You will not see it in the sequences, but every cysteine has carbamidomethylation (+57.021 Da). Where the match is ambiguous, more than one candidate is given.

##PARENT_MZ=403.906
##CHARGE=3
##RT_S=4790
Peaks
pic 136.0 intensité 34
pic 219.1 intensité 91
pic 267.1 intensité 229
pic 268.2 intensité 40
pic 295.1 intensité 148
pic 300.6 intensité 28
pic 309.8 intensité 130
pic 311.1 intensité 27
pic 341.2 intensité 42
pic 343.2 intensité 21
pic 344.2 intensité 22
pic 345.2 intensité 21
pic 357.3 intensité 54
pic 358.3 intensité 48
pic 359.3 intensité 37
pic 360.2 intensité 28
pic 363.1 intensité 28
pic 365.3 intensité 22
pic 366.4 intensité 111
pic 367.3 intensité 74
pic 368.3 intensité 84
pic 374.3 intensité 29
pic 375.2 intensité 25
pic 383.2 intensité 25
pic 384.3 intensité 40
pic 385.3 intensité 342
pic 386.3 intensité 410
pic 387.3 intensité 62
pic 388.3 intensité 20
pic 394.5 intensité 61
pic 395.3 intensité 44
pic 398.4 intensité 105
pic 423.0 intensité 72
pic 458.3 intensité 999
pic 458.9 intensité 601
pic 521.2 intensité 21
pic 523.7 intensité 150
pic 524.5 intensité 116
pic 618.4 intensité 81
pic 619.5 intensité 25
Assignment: YMALLPFVKK
ID confidence: 99%
Modified residues: none
Theoretical neutral mass: 1208.6991 Da
Bonds covered: 6 of 9
Precursor neutral mass: 1208.696 Da
Peak labels:
* 267.1 = a2+
* 295.1 = b2+
* 309.8 = y5++
* 366.4 = y6++
* 374.3 = y3+
* 423.0 = y7++
* 458.3 = y8++
* 521.2 = y4+
* 523.7 = y9++ or b9-H2O++
* 618.4 = y5+
* 619.5 = y5+ M+1

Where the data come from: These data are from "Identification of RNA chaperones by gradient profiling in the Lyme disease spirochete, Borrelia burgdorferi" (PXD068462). Protease for the digest: trypsin. The peptide ions were fragmented by CID; the mass spectrometer was LTQ Orbitrap Velos. Low-resolution MS/MS; allow 0.5 m/z on fragment masses.